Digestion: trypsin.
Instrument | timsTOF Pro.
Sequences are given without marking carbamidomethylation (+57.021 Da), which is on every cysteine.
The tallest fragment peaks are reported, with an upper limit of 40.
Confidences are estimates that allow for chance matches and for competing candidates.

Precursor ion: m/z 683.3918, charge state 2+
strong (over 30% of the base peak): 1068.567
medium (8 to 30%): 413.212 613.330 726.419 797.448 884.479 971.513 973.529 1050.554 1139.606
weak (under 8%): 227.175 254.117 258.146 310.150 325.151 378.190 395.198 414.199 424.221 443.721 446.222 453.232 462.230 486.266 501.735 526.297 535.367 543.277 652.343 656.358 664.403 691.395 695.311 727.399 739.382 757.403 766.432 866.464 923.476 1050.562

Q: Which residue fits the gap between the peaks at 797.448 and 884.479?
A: Observed 87.031, residue mass 87.032, matched to serine (S).

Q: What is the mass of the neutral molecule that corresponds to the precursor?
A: Applying (m/z − 1.00728) × 2 yields 1364.769 Da.

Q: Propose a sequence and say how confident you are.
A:
  LLAPSSALSIHEK (0.99)

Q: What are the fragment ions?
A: 413.212: y3 | 526.297: y4 | 613.330: y5 | 726.419: y6 | 797.448: y7 | 884.479: y8 | 971.513: y9 | 486.266: y9^2+ | 1068.567: y10 | 1139.606: y11 | 227.175: b2 | 258.146: y2-H2O | 395.198: y3-H2O | 866.464: y8-H2O | 1050.554: y10-H2O | 543.277: int PSSALS

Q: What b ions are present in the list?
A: b2.

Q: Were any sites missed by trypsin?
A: Zero missed sites.

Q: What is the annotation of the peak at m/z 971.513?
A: The peak at m/z 971.513 is y9: the last 9 residues (SSALSIHEK), charge 1+.